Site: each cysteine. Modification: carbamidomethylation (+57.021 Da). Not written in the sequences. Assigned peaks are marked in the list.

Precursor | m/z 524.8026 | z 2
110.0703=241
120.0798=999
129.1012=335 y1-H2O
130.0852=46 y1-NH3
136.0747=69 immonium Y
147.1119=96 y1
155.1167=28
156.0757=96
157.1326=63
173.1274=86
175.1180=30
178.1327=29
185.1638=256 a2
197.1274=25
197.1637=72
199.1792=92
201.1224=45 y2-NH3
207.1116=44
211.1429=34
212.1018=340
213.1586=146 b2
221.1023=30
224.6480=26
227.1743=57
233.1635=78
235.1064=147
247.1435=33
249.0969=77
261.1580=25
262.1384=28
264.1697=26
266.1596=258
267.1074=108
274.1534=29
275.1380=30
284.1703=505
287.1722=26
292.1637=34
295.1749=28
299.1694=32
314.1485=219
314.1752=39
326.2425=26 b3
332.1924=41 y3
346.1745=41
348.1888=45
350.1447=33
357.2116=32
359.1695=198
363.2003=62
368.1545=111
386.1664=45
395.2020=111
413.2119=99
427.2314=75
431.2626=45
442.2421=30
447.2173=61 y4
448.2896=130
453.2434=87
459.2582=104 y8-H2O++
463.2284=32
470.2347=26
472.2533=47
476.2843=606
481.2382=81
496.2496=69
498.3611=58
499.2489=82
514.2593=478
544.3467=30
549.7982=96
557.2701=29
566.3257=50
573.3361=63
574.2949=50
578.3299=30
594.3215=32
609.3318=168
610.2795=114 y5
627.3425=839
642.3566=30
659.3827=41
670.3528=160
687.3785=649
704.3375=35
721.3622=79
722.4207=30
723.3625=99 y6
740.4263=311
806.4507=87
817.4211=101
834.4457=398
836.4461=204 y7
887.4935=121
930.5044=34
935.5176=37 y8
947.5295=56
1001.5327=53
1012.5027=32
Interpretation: IVLLYDNAK - probable, 90%
Mass error: -5.5 ppm; Matched intensity: 14%; Bonds covered: 7 of 8; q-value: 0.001; Species: Flavobacterium johnsoniae; Neutral mass: 1047.591 Da; Order not fixed by the main ion series: N7-A8

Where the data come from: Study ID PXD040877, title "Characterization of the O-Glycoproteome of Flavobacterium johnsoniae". Source organism: Flavobacterium johnsoniae UW101. Conditions of this sample: strain: UW101; material: soluble fraction; extract: SDS-PAGE gel bands, trypsin digest. Digestion was done with trypsin. Measured on Orbitrap Fusion Lumos.